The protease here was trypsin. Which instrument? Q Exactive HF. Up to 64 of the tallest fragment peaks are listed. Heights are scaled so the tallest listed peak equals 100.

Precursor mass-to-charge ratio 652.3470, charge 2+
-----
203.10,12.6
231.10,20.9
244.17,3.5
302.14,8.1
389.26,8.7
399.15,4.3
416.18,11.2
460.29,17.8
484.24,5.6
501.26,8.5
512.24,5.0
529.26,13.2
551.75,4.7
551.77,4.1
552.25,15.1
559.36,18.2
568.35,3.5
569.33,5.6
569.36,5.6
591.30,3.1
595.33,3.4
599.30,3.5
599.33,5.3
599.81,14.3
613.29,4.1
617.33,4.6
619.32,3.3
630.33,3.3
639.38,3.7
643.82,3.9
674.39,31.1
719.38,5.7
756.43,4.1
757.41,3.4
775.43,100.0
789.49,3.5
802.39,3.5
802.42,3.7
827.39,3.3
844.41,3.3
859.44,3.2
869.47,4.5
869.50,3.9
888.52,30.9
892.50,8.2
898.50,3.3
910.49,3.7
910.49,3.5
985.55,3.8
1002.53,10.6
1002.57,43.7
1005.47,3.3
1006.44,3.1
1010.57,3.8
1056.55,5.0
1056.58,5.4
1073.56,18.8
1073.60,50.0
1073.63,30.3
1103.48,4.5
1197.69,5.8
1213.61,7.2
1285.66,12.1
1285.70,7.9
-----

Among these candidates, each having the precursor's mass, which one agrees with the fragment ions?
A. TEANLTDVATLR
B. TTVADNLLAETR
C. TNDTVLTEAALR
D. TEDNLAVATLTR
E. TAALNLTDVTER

A. Ion matches (b and y): 13 for A, 2 for B, 0 for C, 3 for D and 0 for E.

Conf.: 99%
Peak annotations: 389.26 y3 | 460.29 y4 | 559.36 y5 | 674.39 y6 | 775.43 y7 | 888.52 y8 | 1002.57 y9 | 1073.60 y10 | 231.10 b2 | 302.14 b3 | 416.18 b4 | 529.26 b5 | 844.41 b8 | 757.41 y7-H2O | 1056.58 y10-NH3 | 399.15 b4-NH3 | 512.24 b5-NH3 | 613.29 b6-NH3 | 827.39 b8-NH3 | 203.10 a2